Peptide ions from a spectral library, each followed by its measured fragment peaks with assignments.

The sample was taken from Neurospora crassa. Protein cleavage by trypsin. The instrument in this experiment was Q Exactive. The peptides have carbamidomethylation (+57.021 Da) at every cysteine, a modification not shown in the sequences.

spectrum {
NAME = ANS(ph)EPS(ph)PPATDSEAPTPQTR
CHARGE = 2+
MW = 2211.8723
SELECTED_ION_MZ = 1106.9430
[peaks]
111.0450 , 44; 112.0510 , 723; 129.1030 , 83; 135.3870 , 41; 136.0620 , 1000; 147.1130 , 63; 152.0570 , 744; 167.0820 , 385
173.0520 , 51; 175.1200 , 199 (y1); 185.1640 , 76; 186.0880 , 51 (b2); 195.0770 , 206; 211.2180 , 43; 244.1650 , 112; 250.0930 , 52
255.1080 , 210 (b3-H3PO4); 272.1690 , 47; 292.1320 , 69; 306.0500 , 60; 312.0500 , 298; 330.0600 , 292; 348.0730 , 71; 365.1470 , 64
366.1400 , 49; 370.1300 , 44; 384.1520 , 210 (b4-H3PO4); 393.9400 , 48; 501.2830 , 458 (y4); 699.3780 , 564 (y6); 734.3580 , 495 (y14^2+); 770.4190 , 489 (y7)
806.4600 , 57; 817.3850 , 64 (y16-H3PO4^2+); 986.5020 , 192 (y9); 1101.5050 , 65 (y10); 1202.5580 , 81 (y11); 1370.6460 , 245 (y13); 1467.6949 , 115 (y14); 1564.6790 , 59
}
Confidence: secure

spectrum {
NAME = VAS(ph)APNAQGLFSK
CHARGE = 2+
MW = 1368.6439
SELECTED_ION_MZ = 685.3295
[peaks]
113.0710 , 243; 120.0810 , 169 (F immonium); 129.1030 , 249 (y1-H2O); 130.0870 , 109 (y1-NH3); 139.0860 , 44; 140.0110 , 85; 141.0660 , 237; 141.1030 , 58
143.1180 , 474 (a2); 147.1130 , 244 (y1); 167.0820 , 148; 171.1130 , 482 (b2); 173.1290 , 213; 175.1200 , 172; 184.1090 , 571 (PN-CO internal); 201.1240 , 97
210.1250 , 43; 212.1030 , 570 (PN internal); 212.1410 , 52; 216.1350 , 134 (y2-H2O); 234.1450 , 449 (y2); 238.1190 , 879; 240.1350 , 888 (b3-H3PO4); 252.1340 , 104
283.1410 , 248 (APN internal); 283.1770 , 1000; 299.1720 , 46 (QGL internal); 300.1690 , 54; 302.7180 , 173; 311.1720 , 316 (b4-H3PO4); 338.1120 , 121 (b3); 338.1830 , 56
350.1140 , 46; 352.1640 , 42; 381.2140 , 366 (y3); 394.1740 , 45; 411.1980 , 197 (PNAQ internal); 423.2000 , 56; 451.2390 , 42; 468.2230 , 44 (PNAQG internal)
472.7470 , 195 (y9-NH3^2+); 481.2600 , 545 (y9^2+); 494.3010 , 57 (y4); 502.7650 , 50; 537.2730 , 195; 551.3220 , 482 (y5); 553.3090 , 132; 564.2920 , 132
581.3050 , 90 (PNAQGL internal); 662.3520 , 109 (y6-NH3); 679.3760 , 134 (y6); 692.3720 , 50; 711.3480 , 102; 750.4160 , 288 (y7); 779.4090 , 93; 836.4280 , 571
847.4290 , 43 (y8-NH3); 864.4530 , 296 (y8); 907.4660 , 213; 943.4910 , 39; 944.4900 , 111 (y9-NH3); 961.5120 , 947 (y9); 1004.5140 , 176; 1032.5570 , 49 (y10)
}
Confidence: secure

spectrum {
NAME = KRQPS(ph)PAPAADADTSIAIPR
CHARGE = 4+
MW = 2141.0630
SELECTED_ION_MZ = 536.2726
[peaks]
110.0720 , 361; 112.0870 , 162 (R-NH3 immonium); 115.0870 , 130; 120.0810 , 392; 129.1030 , 405; 136.0760 , 184; 141.1030 , 153; 147.1130 , 120
149.0450 , 123; 157.1340 , 112; 158.0930 , 123 (y1-NH3); 167.0560 , 161; 167.0810 , 60; 169.0970 , 262; 173.1290 , 294; 175.0720 , 60
175.1190 , 638 (y1); 184.0750 , 106; 185.1650 , 101; 187.0710 , 55; 201.1240 , 123; 209.1040 , 63; 214.0970 , 55; 238.1550 , 57
252.0770 , 264; 255.1450 , 428 (y2-NH3); 256.1280 , 232; 272.1730 , 412 (y2); 281.0520 , 134; 288.2040 , 108; 299.0620 , 896; 355.1610 , 250 (PAAD internal)
359.0290 , 56; 374.2170 , 150 (b7-H3PO4^2+); 385.2570 , 224 (y3); 415.0380 , 200; 423.2060 , 101 (b7^2+); 438.2460 , 127; 439.2390 , 245; 456.2940 , 1000 (y4)
458.2630 , 173 (b9-H3PO4^2+); 462.5140 , 58; 462.7650 , 114; 486.7500 , 112; 487.2500 , 120; 493.7780 , 57 (b10-H3PO4^2+); 507.2460 , 62 (b9^2+); 541.2240 , 58 (PAADAD internal)
542.7730 , 127 (b10^2+); 551.2970 , 140 (b11-H3PO4^2+); 558.3350 , 142; 569.3780 , 327 (y5); 579.3360 , 122 (b5-H3PO4); 600.2840 , 198 (b11^2+); 605.3280 , 131; 644.3240 , 54 (b13-H3PO4^2+)
644.8280 , 97; 656.4090 , 271 (y6); 687.3770 , 274; 704.3900 , 57; 705.4000 , 63; 747.4370 , 186; 757.4570 , 56 (y7); 800.4630 , 277
}
Confidence: secure

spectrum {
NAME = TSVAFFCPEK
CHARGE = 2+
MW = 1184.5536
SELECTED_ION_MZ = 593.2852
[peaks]
101.0720 , 156; 102.0560 , 103 (E immonium); 110.0720 , 999; 112.0880 , 142; 115.0870 , 150; 116.0710 , 185; 120.0810 , 1000 (F immonium); 122.0710 , 413
129.1030 , 772 (y1-H2O); 130.0870 , 232 (y1-NH3); 133.0430 , 137 (C(cam) immonium); 133.0860 , 101; 136.0620 , 130; 136.0760 , 232; 141.1030 , 114; 143.0820 , 121
143.1180 , 281; 145.0980 , 148; 147.1130 , 434 (y1); 152.0570 , 99; 155.0820 , 157; 158.0920 , 119; 159.1130 , 186; 161.0920 , 334 (a2)
167.0820 , 112; 169.0970 , 120; 171.0770 , 261 (b2-H2O); 171.1130 , 231; 173.1280 , 165; 175.1190 , 490; 181.0980 , 111; 187.1080 , 515
189.0870 , 423 (b2); 199.0720 , 115; 199.1070 , 239; 201.1240 , 225; 207.8070 , 179; 219.1130 , 143; 219.1500 , 119; 227.1020 , 312
239.1160 , 122; 240.1350 , 227; 258.1470 , 186 (y2-H2O); 267.1110 , 131; 270.1450 , 356 (b3-H2O); 272.1710 , 130; 276.1570 , 102 (y2); 286.1420 , 101
297.1660 , 106; 302.7060 , 106; 373.2090 , 948 (y3); 387.1340 , 115 (CPE internal); 528.2930 , 121; 533.2380 , 271 (y4); 561.8250 , 112; 616.3810 , 181
680.3100 , 194 (y5); 682.3430 , 114; 733.3670 , 224; 778.3870 , 128; 779.3860 , 213; 827.3750 , 188 (y6); 898.4190 , 239 (y7); 988.5430 , 116
}
Confidence: secure